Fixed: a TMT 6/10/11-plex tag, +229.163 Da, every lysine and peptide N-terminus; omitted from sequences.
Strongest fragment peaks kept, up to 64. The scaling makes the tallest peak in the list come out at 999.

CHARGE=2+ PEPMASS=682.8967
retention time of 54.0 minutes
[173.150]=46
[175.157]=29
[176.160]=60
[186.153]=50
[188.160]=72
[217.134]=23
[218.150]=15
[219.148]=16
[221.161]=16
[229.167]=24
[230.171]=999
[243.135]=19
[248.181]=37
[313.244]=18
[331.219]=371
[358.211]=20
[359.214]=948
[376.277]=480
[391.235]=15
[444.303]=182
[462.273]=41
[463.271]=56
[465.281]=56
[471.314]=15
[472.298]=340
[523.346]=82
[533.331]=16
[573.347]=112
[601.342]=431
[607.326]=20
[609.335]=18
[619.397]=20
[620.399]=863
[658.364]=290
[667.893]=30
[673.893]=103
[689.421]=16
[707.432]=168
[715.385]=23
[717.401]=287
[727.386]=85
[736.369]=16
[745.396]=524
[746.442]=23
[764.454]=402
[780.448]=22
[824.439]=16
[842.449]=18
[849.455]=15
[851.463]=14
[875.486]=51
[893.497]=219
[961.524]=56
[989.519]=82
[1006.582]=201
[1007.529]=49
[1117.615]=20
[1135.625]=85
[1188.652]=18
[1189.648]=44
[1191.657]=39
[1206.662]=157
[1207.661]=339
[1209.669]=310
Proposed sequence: EIEGSPFK 0.99
Chemical formula: C57[13C]8H103N11[15N]2O18; Error: +2.6 ppm; Bond coverage: 7 of 7; Order not shown by the fragments: none
Peak assignments: {"cleaved tag": 230.17, "internal IE": 243.14, "a1": 331.22, "b1": 359.21, "y1": 376.28, "a2": 444.30, "b2": 472.30, "y2": 523.35, "a3": 573.35, "b3": 601.34, "y3": 620.40, "b4": 658.36, "p-H2O²⁺": 673.89, "y4-H2O": 689.42, "y4": 707.43, "a5": 717.40, "b5-H2O": 727.39, "b5": 745.40, "y5-H2O": 746.44, "y5": 764.45, "b6-H2O": 824.44, "b6": 842.45, "y6-H2O": 875.49, "y6": 893.50, "a7": 961.52, "b7": 989.52, "y7": 1006.58}

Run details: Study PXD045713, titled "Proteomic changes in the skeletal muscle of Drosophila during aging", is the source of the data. This one is from Drosophila melanogaster. Sample conditions: run type: fraction series; strain: w1118; material: thorax (skeletal muscle), male; mixed conditions: age 1 week and 8 weeks; fraction: 15. Protein cleavage by trypsin. The peptide ions were fragmented by HCD; the mass spectrometer was Orbitrap Fusion.